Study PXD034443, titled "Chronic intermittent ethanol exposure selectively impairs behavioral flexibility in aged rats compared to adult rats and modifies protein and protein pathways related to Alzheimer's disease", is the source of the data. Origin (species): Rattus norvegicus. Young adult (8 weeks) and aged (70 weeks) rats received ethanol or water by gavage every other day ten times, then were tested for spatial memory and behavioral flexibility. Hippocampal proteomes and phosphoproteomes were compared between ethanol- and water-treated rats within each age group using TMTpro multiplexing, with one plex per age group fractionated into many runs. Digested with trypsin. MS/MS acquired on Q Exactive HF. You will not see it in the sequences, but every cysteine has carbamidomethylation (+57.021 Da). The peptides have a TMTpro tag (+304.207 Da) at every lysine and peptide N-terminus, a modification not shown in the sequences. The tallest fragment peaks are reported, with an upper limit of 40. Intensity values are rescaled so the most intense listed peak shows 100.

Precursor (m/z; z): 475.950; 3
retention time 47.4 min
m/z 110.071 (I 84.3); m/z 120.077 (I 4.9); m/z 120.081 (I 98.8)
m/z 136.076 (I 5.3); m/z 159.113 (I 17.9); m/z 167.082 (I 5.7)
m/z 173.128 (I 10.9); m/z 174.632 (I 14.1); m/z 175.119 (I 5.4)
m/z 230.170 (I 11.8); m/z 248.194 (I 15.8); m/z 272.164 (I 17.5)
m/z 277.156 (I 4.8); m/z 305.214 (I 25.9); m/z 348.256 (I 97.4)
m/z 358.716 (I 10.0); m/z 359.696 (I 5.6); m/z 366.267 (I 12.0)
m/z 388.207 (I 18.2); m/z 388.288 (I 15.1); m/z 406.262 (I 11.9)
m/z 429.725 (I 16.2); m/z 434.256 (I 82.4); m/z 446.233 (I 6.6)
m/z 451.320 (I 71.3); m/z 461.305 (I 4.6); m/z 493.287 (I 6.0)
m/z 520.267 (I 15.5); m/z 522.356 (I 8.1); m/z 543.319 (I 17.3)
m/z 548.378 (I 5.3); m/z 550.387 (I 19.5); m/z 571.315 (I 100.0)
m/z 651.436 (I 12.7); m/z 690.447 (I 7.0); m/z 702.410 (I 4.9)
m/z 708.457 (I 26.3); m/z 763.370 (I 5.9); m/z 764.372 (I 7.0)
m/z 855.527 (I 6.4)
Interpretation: EHFGTVK
How sure: very strong
Modified residues: only the fixed ones
Formula: C53[13C]14H106N12[15N]4O17
Monoisotopic mass: 1424.8273 Da
Explained intensity: 66%
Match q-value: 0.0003
Neutral mass: 1424.828 Da
Identified fragments: 571.32 [b2] | 120.08 [immonium F] | 110.07 [immonium H] | 434.26 [b1] | 451.32 [y1] | 708.46 [y4] | 305.21 [whole tag] | 550.39 [y2] | 388.21 [b4 2+] | 543.32 [a2] | 429.73 [b5-H2O 2+] | 651.44 [y3] | 406.26 [a1] | 690.45 [y4-H2O] | 855.53 [y5] | 359.70 [b3 2+] | 277.16 [b2-H2O 2+]